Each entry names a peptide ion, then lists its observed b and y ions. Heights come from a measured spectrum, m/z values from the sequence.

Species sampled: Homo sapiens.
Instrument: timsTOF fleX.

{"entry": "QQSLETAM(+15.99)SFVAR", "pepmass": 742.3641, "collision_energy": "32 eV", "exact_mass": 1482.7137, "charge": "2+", "data": {"579.325": [38, "y5+"],"726.360": [15, "y6+"],"797.397": [76, "y7+"],"898.445": [100, "y8+"],"992.435": [44, "b9+"],"1027.488": [51, "y9+"],"1140.572": [72, "y10+"],"1227.604": [79, "y11+"]}}

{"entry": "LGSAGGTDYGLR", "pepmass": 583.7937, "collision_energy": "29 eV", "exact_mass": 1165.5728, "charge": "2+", "data": {"258.145": [57, "b3+"],"329.182": [42, "b4+"],"345.224": [64, "y3+"],"386.203": [25, "b5+"],"508.288": [66, "y4+"],"623.315": [45, "y5+"],"659.299": [57, "b8+"],"724.362": [63, "y6+"],"781.384": [98, "y7+"],"838.405": [100, "y8+"],"909.442": [90, "y9+"],"996.474": [49, "y10+"],"1053.496": [80, "y11+"]}}

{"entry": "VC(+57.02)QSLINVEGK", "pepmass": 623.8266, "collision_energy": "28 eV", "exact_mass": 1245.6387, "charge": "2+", "data": {"260.106": [38, "b2+"],"333.177": [26, "y3+"],"388.165": [40, "b3+"],"432.245": [34, "y4+"],"475.197": [42, "b4+"],"546.288": [61, "y5+"],"588.281": [45, "b5+"],"659.372": [42, "y6+"],"701.365": [57, "b6+"],"772.456": [9, "y7+"],"815.408": [29, "b7+"],"859.488": [48, "y8+"],"987.547": [100, "y9+"],"1147.578": [15, "y10+"]}}

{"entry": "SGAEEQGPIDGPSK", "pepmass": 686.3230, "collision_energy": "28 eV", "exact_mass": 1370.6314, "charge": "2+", "data": {"345.140": [81, "b4+"],"388.219": [75, "y4+"],"474.183": [62, "b5+"],"503.246": [33, "y5+"],"602.242": [28, "b6+"],"616.330": [17, "y6+"],"659.263": [22, "b7+"],"713.383": [100, "y7+"],"770.404": [56, "y8+"],"869.400": [32, "b9+"],"898.463": [40, "y9+"],"984.427": [48, "b10+"],"1027.505": [51, "y10+"],"1041.448": [7, "b11+"],"1156.548": [20, "y11+"],"1225.533": [42, "b13+"]}}

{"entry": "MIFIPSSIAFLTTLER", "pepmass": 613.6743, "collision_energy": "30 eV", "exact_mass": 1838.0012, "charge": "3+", "data": {"392.200": [35, "b3+"],"505.284": [100, "b4+"],"518.293": [83, "y4+"],"619.341": [76, "y5+"],"619.343": [59, "y11++"],"667.869": [65, "y12++"],"732.425": [89, "y6+"],"879.493": [38, "y7+"],"889.485": [33, "b8+"],"950.531": [76, "y8+"],"960.522": [19, "b9+"],"1063.615": [17, "y9+"],"1150.647": [75, "y10+"],"1334.731": [68, "y12+"]}}

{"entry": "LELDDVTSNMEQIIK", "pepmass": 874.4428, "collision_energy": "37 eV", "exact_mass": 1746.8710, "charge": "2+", "data": {"471.245": [38, "b4+"],"501.340": [100, "y4+"],"630.382": [68, "y5+"],"685.340": [29, "b6+"],"761.423": [43, "y6+"],"873.420": [14, "b8+"],"875.466": [87, "y7+"],"962.498": [73, "y8+"],"1063.545": [75, "y9+"],"1162.614": [78, "y10+"],"1277.641": [35, "y11+"],"1488.689": [27, "b13+"],"1505.752": [28, "y13+"]}}